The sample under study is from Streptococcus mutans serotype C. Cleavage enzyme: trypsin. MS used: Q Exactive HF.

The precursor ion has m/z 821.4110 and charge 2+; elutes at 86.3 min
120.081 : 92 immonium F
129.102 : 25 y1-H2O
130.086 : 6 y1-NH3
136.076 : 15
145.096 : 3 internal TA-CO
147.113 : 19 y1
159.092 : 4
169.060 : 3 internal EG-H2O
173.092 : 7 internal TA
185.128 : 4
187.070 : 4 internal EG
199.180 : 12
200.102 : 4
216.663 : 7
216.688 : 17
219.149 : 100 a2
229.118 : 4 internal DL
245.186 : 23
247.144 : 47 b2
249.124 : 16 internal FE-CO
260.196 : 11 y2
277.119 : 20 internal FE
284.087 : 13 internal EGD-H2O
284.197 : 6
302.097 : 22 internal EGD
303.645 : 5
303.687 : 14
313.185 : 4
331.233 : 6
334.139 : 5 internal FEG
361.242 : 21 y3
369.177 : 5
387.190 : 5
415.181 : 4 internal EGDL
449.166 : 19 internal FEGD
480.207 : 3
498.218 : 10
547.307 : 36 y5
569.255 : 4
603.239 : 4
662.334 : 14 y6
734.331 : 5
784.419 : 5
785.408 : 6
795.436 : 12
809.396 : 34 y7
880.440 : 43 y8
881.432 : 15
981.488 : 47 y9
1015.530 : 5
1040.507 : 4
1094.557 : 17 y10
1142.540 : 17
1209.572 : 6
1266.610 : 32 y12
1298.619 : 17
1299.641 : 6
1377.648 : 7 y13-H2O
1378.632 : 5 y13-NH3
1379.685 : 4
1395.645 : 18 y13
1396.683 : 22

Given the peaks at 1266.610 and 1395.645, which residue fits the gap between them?
They sit 129.035 apart, and that matches glutamate (E) (residue mass 129.043).

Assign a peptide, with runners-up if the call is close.
1. VFEGDLTAFDGETLK, 0.90

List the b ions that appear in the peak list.
b2.

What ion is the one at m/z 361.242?
Assignment for m/z 361.242: y3, i.e. the last 3 residues (TLK), charge 1+.